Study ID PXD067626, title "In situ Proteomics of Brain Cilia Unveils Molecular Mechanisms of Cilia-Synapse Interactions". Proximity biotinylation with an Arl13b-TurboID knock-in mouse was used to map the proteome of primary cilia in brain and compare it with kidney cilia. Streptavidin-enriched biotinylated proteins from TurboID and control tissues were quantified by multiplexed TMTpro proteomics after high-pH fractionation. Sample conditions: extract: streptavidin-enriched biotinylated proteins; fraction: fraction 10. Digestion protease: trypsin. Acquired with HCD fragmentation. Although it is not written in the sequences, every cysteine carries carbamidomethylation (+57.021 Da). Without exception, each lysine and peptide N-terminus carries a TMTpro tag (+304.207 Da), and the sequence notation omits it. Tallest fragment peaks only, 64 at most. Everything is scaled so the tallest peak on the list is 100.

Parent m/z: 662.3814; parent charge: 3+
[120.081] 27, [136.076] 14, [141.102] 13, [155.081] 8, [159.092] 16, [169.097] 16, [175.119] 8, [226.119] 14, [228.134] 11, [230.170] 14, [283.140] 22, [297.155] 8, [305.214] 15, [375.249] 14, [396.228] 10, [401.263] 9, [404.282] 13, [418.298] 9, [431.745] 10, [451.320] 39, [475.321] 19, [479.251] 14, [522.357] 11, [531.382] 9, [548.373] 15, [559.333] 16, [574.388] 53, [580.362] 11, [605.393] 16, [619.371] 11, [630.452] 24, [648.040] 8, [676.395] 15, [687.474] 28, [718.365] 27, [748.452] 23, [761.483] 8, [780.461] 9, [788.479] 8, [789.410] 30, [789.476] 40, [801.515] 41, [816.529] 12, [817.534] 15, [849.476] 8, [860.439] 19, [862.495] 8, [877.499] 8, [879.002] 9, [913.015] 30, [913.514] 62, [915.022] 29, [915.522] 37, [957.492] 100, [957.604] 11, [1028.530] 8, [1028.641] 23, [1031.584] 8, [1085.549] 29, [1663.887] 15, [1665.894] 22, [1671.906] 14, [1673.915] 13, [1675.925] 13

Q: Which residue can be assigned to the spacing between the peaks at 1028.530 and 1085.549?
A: The separation is 57.019, consistent with glycine (G) at residue mass 57.021.

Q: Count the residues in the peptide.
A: A total of 18 residues.

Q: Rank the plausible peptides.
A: VAVINVGAPAAGMNAAVR (confident)

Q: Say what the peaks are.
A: 175.119 y1; 226.119 int. GAP; 228.134 int. VGA; 297.155 int. GAPA; 305.214 tag ion; 404.282 b1; 475.321 b2; 479.251 y10++; 574.388 b3; 687.474 b4; 718.365 y7; 789.410 y8; 801.515 b5; 860.439 y9; 957.492 y10; 957.604 b7; 1028.530 y11; 1028.641 b8; 1085.549 y12

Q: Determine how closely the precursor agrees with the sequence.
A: The m/z should be 662.3810 in theory, so the error is +0.6 ppm.